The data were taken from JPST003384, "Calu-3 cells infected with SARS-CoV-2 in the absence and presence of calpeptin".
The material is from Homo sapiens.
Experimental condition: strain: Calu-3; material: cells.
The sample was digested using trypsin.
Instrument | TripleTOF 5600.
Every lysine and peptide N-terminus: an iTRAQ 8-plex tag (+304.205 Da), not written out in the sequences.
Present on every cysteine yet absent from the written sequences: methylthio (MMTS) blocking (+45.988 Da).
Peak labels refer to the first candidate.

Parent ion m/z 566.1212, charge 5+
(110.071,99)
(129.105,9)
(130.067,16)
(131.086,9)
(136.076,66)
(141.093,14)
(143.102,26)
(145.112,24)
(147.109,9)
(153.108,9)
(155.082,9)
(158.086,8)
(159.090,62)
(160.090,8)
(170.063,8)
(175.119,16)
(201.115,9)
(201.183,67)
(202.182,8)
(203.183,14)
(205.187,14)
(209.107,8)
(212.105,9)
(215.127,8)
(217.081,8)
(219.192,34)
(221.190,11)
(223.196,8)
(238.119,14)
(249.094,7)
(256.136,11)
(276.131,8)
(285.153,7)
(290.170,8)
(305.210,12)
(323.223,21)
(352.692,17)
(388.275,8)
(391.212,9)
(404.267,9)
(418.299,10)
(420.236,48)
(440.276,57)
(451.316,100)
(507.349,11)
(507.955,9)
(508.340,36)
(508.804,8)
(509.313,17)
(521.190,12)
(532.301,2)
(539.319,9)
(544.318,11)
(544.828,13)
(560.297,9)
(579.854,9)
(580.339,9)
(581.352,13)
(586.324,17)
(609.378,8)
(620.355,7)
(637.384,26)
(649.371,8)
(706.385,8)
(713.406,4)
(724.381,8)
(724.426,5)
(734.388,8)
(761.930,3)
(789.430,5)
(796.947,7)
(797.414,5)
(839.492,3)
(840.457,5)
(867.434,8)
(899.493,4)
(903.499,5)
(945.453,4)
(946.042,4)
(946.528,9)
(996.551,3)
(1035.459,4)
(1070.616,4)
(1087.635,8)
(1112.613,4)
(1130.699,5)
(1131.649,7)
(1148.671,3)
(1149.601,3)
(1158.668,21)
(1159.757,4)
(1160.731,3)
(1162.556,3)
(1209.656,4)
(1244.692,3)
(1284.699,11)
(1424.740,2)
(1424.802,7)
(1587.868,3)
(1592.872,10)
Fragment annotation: 451.316 [y1], 508.340 [y2], 609.378 [y3], 724.426 [y4], 789.430 [y20 3+], 508.804 [b6 2+], 1087.635 [b7], 544.318 [b7 2+], 1158.668 [b8], 579.854 [b8 2+], 1424.802 [b10], 507.955 [b11 3+], 1592.872 [b12], 796.947 [b12 2+], 1070.616 [b7-NH3], 285.153 [QGV internal], 110.071 [imm. H], 305.210 [whole tag]
Best candidate: RLEAELAAHEPAIQGVLDTGK (prob. 90%)
Chemical formula: C110[13C]14H208N34[15N]2O38
Calculated mass: 2825.5861 Da
Error: -5.8 ppm
Cleavages seen: 11 of 20
From protein: Spectrin alpha chain, non-erythrocytic 1 (SPTAN1, Q13813)
Protein positions: 1808-1828
Species: Homo sapiens
Measured neutral mass: 2825.570 Da
Residues whose order the peaks leave open: L2-L6, H9-E10, I13-L17